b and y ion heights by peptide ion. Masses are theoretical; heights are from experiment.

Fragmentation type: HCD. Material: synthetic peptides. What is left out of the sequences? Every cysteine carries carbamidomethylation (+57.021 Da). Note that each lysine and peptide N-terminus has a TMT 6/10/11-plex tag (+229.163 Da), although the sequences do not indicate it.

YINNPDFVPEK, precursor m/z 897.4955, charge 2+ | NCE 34
376.276 (25) y1
393.234 (38) b1
505.318 (4) y2
506.318 (20) b2
602.371 (100) y3
620.361 (20) b3
701.440 (10) y4
734.403 (28) b4
831.456 (3) b5
848.508 (12) y5
946.483 (19) b6
963.535 (2) y6
1060.588 (13) y7
1093.552 (12) b7
1174.631 (2) y8
1192.620 (12) b8
1288.673 (2) y9
1401.758 (1) y10

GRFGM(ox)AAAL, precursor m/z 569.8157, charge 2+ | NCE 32
132.102 (37) y1
203.139 (63) y2
274.176 (6) y3
287.192 (3) b1
324.195 (6) b4(2+)
345.213 (3) y4
397.713 (16) b5(2+)
433.231 (23) b6(2+)
443.293 (10) b2
468.750 (91) b7(2+)
504.268 (100) b8(2+)
647.383 (3) b4
865.455 (3) b6
936.492 (9) b7
1007.529 (3) b8

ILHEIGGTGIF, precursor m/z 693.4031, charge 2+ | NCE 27
166.086 (2) y1
279.170 (3) y2
343.254 (2) b1
418.266 (7) b5(2+)
437.239 (1) y4
446.776 (6) b6(2+)
456.338 (3) b2
475.287 (9) b7(2+)
525.811 (16) b8(2+)
551.282 (3) y6
554.322 (100) b9(2+)
593.397 (5) b3
610.864 (53) b10(2+)
664.366 (2) y7
722.440 (10) b4
835.524 (11) b5
892.545 (4) b6
949.567 (2) b7
1050.615 (1) b8
1107.636 (4) b9

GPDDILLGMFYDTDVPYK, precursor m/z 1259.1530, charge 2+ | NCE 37
287.192 (11) b1
376.276 (45) y1
384.244 (1) b2
499.271 (34) b3
539.339 (6) y2
614.298 (91) b4
636.392 (100) y3
727.382 (26) b5
735.460 (28) y4
840.466 (30) b6
850.487 (4) y5
951.535 (5) y6
953.551 (15) b7
1010.572 (13) b8
1066.562 (2) y7
1141.612 (6) b9
1229.625 (1) y8
1288.681 (3) b10
1376.694 (1) y9
1566.771 (2) b12
1782.846 (1) b14

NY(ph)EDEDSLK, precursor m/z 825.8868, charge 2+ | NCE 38
344.213 (42) b1
376.276 (87) y1
489.360 (21) y2
576.392 (100) y3
587.243 (18) b2
691.419 (18) y4
716.285 (18) b3
820.461 (34) y5
831.312 (53) b4
935.488 (14) y6
960.355 (12) b5
1064.531 (6) y7
1075.382 (45) b6
1162.414 (8) b7
1275.498 (4) b8
1307.561 (4) y8

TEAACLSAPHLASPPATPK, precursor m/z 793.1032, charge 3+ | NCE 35
331.218 (5) b1
371.737 (5) y5(2+)
376.276 (24) y1
420.263 (21) y6(2+)
460.260 (8) b2
473.328 (100) y2
531.298 (9) b3
574.376 (17) y3
602.335 (21) b4
634.319 (62) b10(2+)
645.413 (9) y4
690.861 (17) b11(2+)
726.379 (17) b12(2+)
742.466 (34) y5
762.365 (29) b5
769.895 (5) b13(2+)
818.422 (3) b14(2+)
839.519 (72) y6
875.449 (17) b6
926.551 (20) y7
962.481 (37) b7
997.588 (15) y8
1001.517 (5) b18(2+)
1033.519 (60) b8
1130.571 (2) b9
1267.630 (3) b10
1451.751 (2) b12

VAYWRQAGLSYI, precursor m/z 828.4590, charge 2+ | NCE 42
132.102 (6) y1
295.165 (21) y2
329.239 (74) b1
400.276 (76) b2
517.293 (6) b6(2+)
552.811 (5) b7(2+)
563.339 (100) b3
581.322 (23) b8(2+)
637.864 (8) b9(2+)
681.380 (11) b10(2+)
749.418 (40) b4
751.398 (4) y7
762.912 (2) b11(2+)
905.519 (10) b5
907.500 (7) y8
1093.579 (6) y9
1161.637 (7) b8
1256.642 (8) y10
1327.679 (22) y11

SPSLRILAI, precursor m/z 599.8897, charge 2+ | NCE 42
132.102 (20) y1
203.139 (29) y2
317.202 (88) b1
385.740 (100) b5(2+)
441.792 (17) y8(2+)
442.282 (18) b6(2+)
498.824 (20) b7(2+)
501.287 (74) b3
534.342 (18) b8(2+)
585.408 (11) y5
614.371 (29) b4
698.492 (6) y6
785.524 (6) y7
882.577 (54) y8
996.640 (2) b7